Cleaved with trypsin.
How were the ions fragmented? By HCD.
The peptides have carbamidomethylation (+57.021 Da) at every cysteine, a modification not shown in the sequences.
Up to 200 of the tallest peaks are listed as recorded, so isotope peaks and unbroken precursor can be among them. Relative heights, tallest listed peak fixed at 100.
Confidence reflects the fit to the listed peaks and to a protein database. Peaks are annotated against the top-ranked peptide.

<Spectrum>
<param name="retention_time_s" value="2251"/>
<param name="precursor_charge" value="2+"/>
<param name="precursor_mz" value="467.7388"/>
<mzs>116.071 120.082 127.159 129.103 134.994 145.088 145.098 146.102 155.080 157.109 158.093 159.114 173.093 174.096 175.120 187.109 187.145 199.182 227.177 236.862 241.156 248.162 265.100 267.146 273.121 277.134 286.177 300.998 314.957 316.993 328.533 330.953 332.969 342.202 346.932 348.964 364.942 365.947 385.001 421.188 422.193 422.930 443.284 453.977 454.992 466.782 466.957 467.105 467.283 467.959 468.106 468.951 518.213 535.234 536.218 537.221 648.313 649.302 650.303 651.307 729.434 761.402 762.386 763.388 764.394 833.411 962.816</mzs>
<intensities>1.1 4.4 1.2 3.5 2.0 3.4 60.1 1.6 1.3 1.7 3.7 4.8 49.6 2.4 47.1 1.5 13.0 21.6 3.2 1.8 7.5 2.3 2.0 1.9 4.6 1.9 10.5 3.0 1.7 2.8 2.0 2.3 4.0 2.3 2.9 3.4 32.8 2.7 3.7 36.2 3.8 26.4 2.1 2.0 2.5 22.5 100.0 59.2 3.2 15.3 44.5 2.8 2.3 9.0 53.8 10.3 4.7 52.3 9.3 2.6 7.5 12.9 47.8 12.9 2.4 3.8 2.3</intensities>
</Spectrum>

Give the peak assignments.
a2+ 145.098, a2+ isotope 146.102, b2-H2O+ 155.080, y1-H2O+ 157.109, y1-NH3+ 158.093, b2+ 173.093, b2+ isotope 174.096, y1+ 175.120, int(LL-CO) 199.182, int(LL) 227.177, y2-NH3+ 273.121, b3+ 286.177, int(LLN[Deamidated]) 342.202, y3+ 421.188, y3+ isotope 422.193, y4+ 536.218, y4+ isotope 537.221, y5+ 649.302, y5+ isotope 650.303, y5+ 2nd isotope 651.307, y6+ 762.386, y6+ isotope 763.388, y6+ 2nd isotope 764.394

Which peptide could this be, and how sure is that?
TALLN[Deamidated]MDR
Probability correct: 99%
Other candidates: none found